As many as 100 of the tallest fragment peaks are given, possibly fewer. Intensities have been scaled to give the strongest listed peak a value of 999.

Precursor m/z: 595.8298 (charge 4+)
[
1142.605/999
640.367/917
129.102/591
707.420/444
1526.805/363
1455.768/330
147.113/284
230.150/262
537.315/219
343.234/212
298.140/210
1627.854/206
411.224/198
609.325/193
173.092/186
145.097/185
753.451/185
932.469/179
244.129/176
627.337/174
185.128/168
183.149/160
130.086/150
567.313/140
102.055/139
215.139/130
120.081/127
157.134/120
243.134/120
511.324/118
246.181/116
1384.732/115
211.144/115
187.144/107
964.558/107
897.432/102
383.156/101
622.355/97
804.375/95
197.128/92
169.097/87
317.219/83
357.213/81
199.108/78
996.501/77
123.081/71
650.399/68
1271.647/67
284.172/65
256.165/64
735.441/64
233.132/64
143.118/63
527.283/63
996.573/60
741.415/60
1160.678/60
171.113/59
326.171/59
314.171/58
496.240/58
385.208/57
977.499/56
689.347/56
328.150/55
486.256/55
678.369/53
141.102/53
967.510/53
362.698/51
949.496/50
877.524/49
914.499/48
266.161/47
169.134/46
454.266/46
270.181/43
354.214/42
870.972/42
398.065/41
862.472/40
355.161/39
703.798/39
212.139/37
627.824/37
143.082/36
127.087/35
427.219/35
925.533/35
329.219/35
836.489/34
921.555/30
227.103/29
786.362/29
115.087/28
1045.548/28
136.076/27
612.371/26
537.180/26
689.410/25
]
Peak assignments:
1142.605,y10
640.367,b6
129.102,y1-H2O
1526.805,y14
1455.768,y13
147.113,y1
230.150,b2
343.234,b3
298.140,int(PAE)
1627.854,y15
411.224,int(IPAE)
173.092,int(TA)
145.097,int(TA-CO)
753.451,b7
932.469,y8
244.129,int(KD)
185.128,int(AL)
183.149,int(IP-CO)
130.086,y1-NH3
102.055,imm E
215.139,int(IT)
157.134,int(AL-CO)
243.134,int(EI)
511.324,b5
246.181,y2
1384.732,y12
211.144,int(IP)
187.144,int(IT-CO)
622.355,b6-H2O
804.375,y7
197.128,int(IT-H2O)
169.097,int(PA)
317.219,y3
357.213,int(IKD)
199.108,int(EP-CO)
1271.647,y11
256.165,b5++
735.441,b7-H2O
143.118,int(AV-CO)
996.573,b10
171.113,int(AV)
314.171,int(AEI)
385.208,int(AALE)
689.347,y6
141.102,int(PA-CO)
454.266,b9-H2O++
870.972,y16++
212.139,b2-H2O
143.082,int(AA)
925.533,b9
836.489,b8-H2O
227.103,int(EP)
786.362,y7-H2O
115.087,int(AA-CO)
1045.548,y9
612.371,a6
Suggested sequence: TKIPAEITAALEPIKDNEEAVK
P(correct): 99%
Modified residues: none
Chemical formula: C105H178N26O36
Explained intensity: 72%
Backbone bonds with an ion: 17 of 21
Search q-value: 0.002
Neutral mass: 2379.290 Da
Stretches of unproven order: T1-K2, P4-A5, N17-E19

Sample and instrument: The biological source of the sample is Nicotiana benthamiana. Conditions of this sample: material: leaf; extract: streptavidin-enriched biotinylated proteins; treatment: biotin labelling; method: Q Exactive HF, top7; pooled peak list. Proteins were digested with trypsin. The software merged each recognised isotope cluster into one peak at charge 1.